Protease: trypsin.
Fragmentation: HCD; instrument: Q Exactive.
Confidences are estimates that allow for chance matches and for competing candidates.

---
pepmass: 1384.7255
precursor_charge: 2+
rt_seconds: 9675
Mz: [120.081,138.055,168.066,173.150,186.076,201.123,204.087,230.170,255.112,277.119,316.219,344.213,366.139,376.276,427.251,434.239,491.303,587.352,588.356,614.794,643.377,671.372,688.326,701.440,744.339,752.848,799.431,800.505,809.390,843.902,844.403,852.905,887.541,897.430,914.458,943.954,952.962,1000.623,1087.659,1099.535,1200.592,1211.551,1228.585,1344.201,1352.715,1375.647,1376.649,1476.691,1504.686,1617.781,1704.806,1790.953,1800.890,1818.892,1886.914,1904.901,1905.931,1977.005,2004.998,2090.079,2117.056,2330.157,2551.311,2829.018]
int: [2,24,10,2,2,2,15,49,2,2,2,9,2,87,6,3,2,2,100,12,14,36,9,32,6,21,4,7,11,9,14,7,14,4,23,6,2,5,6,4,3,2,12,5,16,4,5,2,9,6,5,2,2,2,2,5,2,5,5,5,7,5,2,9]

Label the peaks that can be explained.
120.081 (Imm-F); 230.170 (cleaved tag); 316.219 (a1+); 344.213 (b1+); 376.276 (y1+); 427.251 (b2-CH4SO+); 491.303 (y2+); 588.356 (y3+); 671.372 (b4-CH4SO+); 701.440 (y4+); 799.431 (b5-CH4SO+); 800.505 (y5+); 887.541 (y6+); 914.458 (b6-CH4SO+); 1000.623 (y7+); 1087.659 (y8+); 1099.535 (b8-CH4SO+); 1228.585 (b9-CH4SO+); 1352.715 (prec-CH4SO++); 1375.647 (b10-CH4SO+); 1376.649 (b10-CH4SO+ isotope); 1504.686 (b11-CH4SO+); 1617.781 (b12-CH4SO+); 1704.806 (b13-CH4SO+)

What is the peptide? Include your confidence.
(tmt)-NM(ox)PFQDGQEFELSISVLPDK(tmt)
Posterior probability: 0.90

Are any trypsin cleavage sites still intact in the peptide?
None were missed.

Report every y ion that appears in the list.
y1, y2, y3, y4, y5, y6, y7 and y8.

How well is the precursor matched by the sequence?
A theoretical m/z of 1384.7145 puts the error at +8.0 ppm.

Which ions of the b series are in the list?
b1.